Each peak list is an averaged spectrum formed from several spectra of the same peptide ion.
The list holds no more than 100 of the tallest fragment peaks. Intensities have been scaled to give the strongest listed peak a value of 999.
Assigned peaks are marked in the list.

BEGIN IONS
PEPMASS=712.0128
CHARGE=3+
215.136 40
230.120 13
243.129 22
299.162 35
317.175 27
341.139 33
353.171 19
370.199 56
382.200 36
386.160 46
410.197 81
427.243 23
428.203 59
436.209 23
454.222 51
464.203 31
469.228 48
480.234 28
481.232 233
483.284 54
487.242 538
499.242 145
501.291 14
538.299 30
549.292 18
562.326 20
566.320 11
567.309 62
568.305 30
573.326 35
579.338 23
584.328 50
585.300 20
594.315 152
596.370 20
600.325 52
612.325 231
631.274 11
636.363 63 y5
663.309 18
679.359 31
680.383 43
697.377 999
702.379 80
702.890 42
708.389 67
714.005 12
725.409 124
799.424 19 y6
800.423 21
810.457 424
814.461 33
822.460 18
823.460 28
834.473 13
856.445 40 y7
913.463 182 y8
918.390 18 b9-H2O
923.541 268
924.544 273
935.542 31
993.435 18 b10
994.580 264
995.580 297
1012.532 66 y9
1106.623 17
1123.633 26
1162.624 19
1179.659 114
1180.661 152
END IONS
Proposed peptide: AWFSSTQGAGEVGGYVVQYK
Estimated confidence: 90%
Competing matches: none
Modified residues: none
Elemental formula: C98H140N24O30
Matched intensity: 7%
Bond coverage: 6 of 19

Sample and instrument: Species: Zea mays. Ion dissociation was performed by CID.